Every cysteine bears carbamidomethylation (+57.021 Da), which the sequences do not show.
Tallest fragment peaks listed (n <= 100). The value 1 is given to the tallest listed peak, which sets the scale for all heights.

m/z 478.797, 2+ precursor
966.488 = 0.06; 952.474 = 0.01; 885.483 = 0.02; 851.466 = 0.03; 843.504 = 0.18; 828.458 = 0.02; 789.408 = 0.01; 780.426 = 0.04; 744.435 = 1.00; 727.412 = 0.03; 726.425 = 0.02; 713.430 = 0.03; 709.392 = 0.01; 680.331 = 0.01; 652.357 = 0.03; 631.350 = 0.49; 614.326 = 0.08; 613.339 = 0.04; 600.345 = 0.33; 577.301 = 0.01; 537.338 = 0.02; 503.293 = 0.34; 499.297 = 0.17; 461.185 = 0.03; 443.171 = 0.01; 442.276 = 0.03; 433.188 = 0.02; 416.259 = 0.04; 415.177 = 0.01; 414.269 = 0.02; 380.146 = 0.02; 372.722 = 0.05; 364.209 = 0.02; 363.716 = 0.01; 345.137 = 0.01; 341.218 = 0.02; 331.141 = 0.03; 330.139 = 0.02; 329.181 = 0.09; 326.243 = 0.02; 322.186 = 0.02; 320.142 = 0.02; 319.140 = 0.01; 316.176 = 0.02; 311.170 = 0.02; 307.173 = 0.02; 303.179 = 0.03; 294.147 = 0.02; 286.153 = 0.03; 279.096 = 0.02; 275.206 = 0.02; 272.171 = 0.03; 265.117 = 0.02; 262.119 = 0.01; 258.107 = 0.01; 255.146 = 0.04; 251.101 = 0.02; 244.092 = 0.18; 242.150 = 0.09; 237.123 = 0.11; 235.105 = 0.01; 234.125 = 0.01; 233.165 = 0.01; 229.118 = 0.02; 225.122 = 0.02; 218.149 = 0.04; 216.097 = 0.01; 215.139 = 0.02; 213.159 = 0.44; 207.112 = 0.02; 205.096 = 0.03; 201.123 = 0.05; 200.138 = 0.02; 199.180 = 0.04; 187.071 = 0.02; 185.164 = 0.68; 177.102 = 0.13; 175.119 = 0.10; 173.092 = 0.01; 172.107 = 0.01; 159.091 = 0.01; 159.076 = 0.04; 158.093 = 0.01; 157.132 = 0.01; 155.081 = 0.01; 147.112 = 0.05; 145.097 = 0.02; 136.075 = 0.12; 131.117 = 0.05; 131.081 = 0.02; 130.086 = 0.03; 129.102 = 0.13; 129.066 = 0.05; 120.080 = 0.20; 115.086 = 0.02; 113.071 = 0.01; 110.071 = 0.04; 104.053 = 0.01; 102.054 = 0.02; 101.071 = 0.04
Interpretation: IVIQSIQR, probability 99%
Monoisotopic mass: 955.5815 Da; Matched intensity: 59%; Cleavages seen: 7 of 7; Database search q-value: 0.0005; Measured neutral mass: 955.579 Da
Interpreted peaks:
101.071,Q immonium
158.093,y1-NH3
175.119,y1
185.164,a2
201.123,internal SI
213.159,b2
216.097,internal QS
242.150,internal IQ
286.153,y2-NH3
303.179,y2
307.173,y5-H2O++
311.170,internal IQS-H2O
316.176,y5++
326.243,b3
329.181,internal IQS
341.218,internal VIQ
363.716,y6-H2O++
364.209,y6-NH3++
372.722,y6++
416.259,y3
503.293,y4
613.339,y5-H2O
614.326,y5-NH3
631.350,y5
726.425,y6-H2O
727.412,y6-NH3
744.435,y6
843.504,y7
Likely also present: AGDITGGLPR, 2+, precursor 478.76. Ions: b2 129.066, b3 244.092, y2 272.171, y4 442.276, y5 499.297, y6 600.345, y7 713.430, y8 828.458, y9 885.483

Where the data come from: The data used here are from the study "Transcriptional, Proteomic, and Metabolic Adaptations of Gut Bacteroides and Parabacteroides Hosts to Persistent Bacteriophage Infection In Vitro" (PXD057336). enzyme=trypsin. Setup: Orbitrap Exploris 480, HCD.